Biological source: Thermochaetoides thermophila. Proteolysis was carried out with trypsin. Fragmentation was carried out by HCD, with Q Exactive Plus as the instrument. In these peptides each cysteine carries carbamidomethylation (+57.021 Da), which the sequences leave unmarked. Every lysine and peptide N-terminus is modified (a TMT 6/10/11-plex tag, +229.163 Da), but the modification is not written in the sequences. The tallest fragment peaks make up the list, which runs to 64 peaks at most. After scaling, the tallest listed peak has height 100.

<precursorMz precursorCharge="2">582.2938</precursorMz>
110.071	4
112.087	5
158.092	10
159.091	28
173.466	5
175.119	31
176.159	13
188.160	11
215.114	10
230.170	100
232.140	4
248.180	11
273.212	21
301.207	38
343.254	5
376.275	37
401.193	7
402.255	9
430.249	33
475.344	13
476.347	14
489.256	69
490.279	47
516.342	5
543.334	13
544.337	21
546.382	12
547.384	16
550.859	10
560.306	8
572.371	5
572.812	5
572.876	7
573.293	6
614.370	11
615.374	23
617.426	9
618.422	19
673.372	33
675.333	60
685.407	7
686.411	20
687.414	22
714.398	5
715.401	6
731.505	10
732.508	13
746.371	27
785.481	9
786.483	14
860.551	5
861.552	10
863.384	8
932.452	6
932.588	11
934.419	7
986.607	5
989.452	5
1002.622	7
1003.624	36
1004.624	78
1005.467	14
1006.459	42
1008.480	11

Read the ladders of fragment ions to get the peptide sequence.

The precursor's neutral mass is 1162.573 Da, given m/z 582.2938 and charge 2+.

y series (read from the C-terminus; start 19.018, water plus a proton):
y1 175.119: +156.101 = R
y2 232.140: +57.021 = G
y4 489.256: +257.116 = perhaps A + W, or E + Q (order unknown)
y? 863.384: +374.128 = residues not identified by this step
The whole peptide (MH+) lies 300.20 above the last y ion, matching A with the terminal +229.16

b series, N-terminal residue first, counted from a proton (1.007):
b1 301.207: +300.200 = A with the terminal +229.16
b3 560.306: +259.099 = perhaps C(+57.02) + V, or M + Q (order unknown)
b4 675.333: +115.027 = D
b5 746.371: +71.038 = A
b6 932.452: +186.081 = W
Spacing between the final b ion and MH+ minus water: 213.12 = perhaps G + R, or N + V (order unknown)

What the steps support is A{259.099}DAWGR; they leave the rest open.

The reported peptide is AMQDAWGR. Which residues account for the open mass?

259.099 = MQ (calculated 259.099)
Its calculated mass is 1162.576 Da, and the precursor gives 1162.573.

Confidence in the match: 0.99
Fragment ions: 230.170 is intact tag | 489.256 is y4 | 675.333 is b4 | 301.207 is b1 | 175.119 is y1 | 159.091 is imm. W | 746.371 is b5 | 273.212 is a1 | 158.092 is y1-NH3 | 215.114 is y2-NH3 | 863.384 is y7 | 560.306 is b3 | 401.193 is y3-NH3 | 932.452 is b6 | 573.293 is p-H2O(2+) | 112.087 is imm. R-NH3 | 232.140 is y2